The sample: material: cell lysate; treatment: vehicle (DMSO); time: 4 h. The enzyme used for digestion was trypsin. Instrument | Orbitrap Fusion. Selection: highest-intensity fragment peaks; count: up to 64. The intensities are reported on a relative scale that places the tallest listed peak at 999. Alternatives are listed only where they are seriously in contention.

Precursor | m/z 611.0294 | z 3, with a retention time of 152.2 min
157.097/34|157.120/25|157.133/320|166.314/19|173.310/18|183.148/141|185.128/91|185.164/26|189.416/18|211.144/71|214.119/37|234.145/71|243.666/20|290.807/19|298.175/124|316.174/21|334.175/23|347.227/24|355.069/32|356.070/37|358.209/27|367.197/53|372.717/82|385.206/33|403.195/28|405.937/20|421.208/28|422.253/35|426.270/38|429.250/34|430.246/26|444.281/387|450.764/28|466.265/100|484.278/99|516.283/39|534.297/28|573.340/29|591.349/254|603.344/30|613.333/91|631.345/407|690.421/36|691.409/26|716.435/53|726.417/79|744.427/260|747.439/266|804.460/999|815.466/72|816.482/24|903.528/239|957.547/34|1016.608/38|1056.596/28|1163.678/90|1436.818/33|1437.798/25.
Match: AIPISSVFLVGGVFPISK (99%)
Calculated mass: 1830.0655 Da; Error: +0.5 ppm; Backbone bonds with an ion: 12 of 17; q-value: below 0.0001; Protein: Anion transporter (ABID13_000134, A0AA41FBB3); Organism: Enterocloster citroniae; Residues the ladder does not order: A1-I2, P3-I4, S5-V7, S17-K18
Marked peaks:
ion	m/z
y2	234.145
y3	347.227
y4	444.281
y5	591.349
y6	690.421
y7	747.439
y8	804.460
y9	903.528
y10	1016.608
y11	1163.678
y14	1436.818
b2	185.128
b8	815.466
y4-H2O	426.270
y5-H2O	573.340
a2	157.133
internal-VG	157.097
internal-IP-CO	183.148
internal-IP	211.144
internal-VGG	214.119
internal-PIS	298.175
internal-SVF	334.175
internal-FPI	358.209
internal-PISS	385.206
internal-SSVF	421.208
internal-PISSV	484.278
internal-PISSVF	631.345